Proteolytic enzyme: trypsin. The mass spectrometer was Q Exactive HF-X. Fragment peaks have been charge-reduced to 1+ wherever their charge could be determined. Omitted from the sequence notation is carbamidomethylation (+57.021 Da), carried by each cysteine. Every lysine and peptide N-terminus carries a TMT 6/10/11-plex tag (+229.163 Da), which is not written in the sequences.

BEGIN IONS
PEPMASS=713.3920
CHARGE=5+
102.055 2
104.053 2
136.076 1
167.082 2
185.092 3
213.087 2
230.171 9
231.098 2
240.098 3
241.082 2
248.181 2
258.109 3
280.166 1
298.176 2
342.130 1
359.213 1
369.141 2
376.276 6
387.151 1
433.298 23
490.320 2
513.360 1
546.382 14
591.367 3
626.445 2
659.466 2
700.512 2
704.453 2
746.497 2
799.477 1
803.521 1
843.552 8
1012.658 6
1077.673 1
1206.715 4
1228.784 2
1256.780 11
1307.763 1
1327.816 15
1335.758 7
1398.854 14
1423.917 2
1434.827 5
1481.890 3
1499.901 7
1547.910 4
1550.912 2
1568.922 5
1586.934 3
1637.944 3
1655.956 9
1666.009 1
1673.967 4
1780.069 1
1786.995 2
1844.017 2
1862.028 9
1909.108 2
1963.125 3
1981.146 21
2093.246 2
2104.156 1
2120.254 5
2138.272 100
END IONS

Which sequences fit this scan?
LKPNTPFAATSSMGLETEEQEPSIIGK, very strong, 99%

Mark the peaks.
433.298,y2
1327.816,b8
546.382,y3
1398.854,b9
1256.780,b7
1655.956,b12-H2O
1862.028,b14
230.171,cleaved tag
843.552,y6
1499.901,b10
1012.658,b5
376.276,y1
1568.922,b11-H2O
1673.967,b12
258.109,int. EQ
1481.890,b10-H2O
240.098,int. EQ-H2O
1586.934,b11
185.092,int. PS
700.512,b2
231.098,int. ET
104.053,imm M
213.087,int. ET-H2O
746.497,y5
167.082,int. PS-H2O
659.466,y4
1786.995,b13-H2O
102.055,imm E
298.176,int. PSI
1228.784,a7
369.141,int. EEQ-H2O
1844.017,b14-H2O
280.166,int. PSI-H2O
2104.156,b16
387.151,int. EEQ

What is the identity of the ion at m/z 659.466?
The peak at m/z 659.466 is the ion y4, which here means the last 4 residues (IIGK), charge 1+.

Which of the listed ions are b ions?
b2, b5, b7, b8, b9, b10, b11, b12, b14 and b16.

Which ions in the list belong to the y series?
y1, y2, y3, y4, y5 and y6.

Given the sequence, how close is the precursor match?
By calculation the m/z is 713.3915, which means an error of +0.8 ppm.